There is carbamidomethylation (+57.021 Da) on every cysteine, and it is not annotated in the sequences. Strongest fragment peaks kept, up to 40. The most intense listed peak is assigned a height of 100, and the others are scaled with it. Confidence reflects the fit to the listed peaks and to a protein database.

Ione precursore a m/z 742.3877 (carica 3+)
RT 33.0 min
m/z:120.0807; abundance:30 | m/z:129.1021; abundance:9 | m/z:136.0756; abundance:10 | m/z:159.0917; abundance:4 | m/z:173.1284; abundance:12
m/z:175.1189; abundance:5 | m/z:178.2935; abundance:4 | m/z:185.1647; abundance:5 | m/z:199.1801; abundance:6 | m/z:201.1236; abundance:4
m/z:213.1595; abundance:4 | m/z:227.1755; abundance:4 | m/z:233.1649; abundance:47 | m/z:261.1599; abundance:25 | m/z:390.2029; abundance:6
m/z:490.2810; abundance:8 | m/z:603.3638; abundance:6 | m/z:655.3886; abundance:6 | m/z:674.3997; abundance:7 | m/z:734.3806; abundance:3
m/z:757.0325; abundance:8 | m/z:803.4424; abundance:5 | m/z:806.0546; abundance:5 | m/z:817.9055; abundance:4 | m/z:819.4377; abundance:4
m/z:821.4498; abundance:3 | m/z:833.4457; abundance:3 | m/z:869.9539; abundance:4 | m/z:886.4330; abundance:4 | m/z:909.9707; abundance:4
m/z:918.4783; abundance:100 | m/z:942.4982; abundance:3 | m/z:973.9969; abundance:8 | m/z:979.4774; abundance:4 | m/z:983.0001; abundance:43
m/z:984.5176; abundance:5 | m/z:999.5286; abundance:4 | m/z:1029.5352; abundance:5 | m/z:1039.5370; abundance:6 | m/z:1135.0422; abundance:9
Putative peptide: FLEPTLRLEYCEALAMLR
Conf.: 0.99
Other possibilities: none close
Mods: only the fixed ones | Chemical formula: C100H161N25O28S2 | Theoretical neutral mass: 2224.1384 Da | Precursor mass error: +1.3 ppm | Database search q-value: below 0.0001 | Protein: Aspartate--tRNA ligase, cytoplasmic (Dars1, Q922B2) | Protein positions: 339-356 | Organism: Mus musculus | Measured neutral mass: 2224.141 Da
Ions assigned: 175.12 -> y1, 490.28 -> y4, 603.36 -> y5, 674.40 -> y6, 803.44 -> y7, 869.95 -> y14++, 918.48 -> y15++, 983.00 -> y16++, 1039.54 -> y17++, 261.16 -> b2, 390.20 -> b3, 909.97 -> y15-NH3++, 974.00 -> y16-H2O++, 233.16 -> a2, 120.08 -> immonium F, 136.08 -> immonium Y

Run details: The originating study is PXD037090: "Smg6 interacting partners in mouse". The biological source of the sample is Mus musculus. Sample conditions: material: chromatoid body from testis; genotype: Smg6 germ-cell conditional knockout (Ngn3-Cre); extract: DDX4 immunoprecipitation (chromatoid body isolation). Cleavage enzyme: trypsin. Spectra from LTQ Orbitrap Elite, fragmentation method HCD.